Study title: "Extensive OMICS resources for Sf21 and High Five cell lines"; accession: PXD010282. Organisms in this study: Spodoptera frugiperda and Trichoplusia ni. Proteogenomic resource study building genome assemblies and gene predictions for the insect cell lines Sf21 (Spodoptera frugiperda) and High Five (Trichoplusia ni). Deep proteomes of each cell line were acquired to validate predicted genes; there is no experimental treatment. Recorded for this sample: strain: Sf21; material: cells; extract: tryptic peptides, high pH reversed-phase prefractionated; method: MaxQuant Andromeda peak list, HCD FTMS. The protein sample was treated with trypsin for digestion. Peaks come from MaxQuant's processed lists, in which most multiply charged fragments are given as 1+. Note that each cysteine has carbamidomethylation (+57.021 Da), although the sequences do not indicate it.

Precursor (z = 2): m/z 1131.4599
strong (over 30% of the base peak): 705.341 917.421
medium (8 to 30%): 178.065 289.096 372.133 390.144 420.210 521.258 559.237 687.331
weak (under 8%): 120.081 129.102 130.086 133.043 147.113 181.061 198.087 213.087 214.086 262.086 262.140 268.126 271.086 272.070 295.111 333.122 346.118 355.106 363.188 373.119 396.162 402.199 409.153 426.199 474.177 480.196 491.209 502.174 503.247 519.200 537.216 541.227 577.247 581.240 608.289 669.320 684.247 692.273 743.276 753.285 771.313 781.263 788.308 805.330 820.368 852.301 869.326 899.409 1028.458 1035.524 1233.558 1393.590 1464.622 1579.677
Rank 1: CQTFM(ox)NACTSQPDPSTGTDK (99%)
Modifications: oxidation on M5 | Share of listed intensity explained: 82% | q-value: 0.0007 | Residues whose order the peaks leave open: C1-Q2, T9-Q11
Assigned peaks:
mz,ion
120.081,imm(F)
129.102,y(1)-H2O
130.086,y(1)-NH3
133.043,a(1)
147.113,y(1)
213.087,PD internal
262.086,M(ox)N internal
262.140,y(2)
271.086,b(2)-H2O
272.070,b(2)-NH3
289.096,b(2)
295.111,FM(ox) internal
333.122,M(ox)NA internal
346.118,NAC internal
363.188,y(3)
372.133,b(3)-H2O
373.119,b(3)-NH3
390.144,b(3)
402.199,y(4)-H2O
409.153,FM(ox)N internal
420.210,y(4)
503.247,y(5)-H2O
519.200,b(4)-H2O
521.258,y(5)
537.216,b(4)
559.237,PSTGTD internal
608.289,y(6)
684.247,b(5)
687.331,y(7)-H2O
705.341,y(7)
781.263,b(6)-NH3
805.330,b(7)-CH4SO
820.368,y(8)
852.301,b(7)-NH3
869.326,b(7)
899.409,y(9)-H2O
917.421,y(9)
1028.458,y(10)-NH3
1233.558,y(12)
1393.590,y(13)
1464.622,y(14)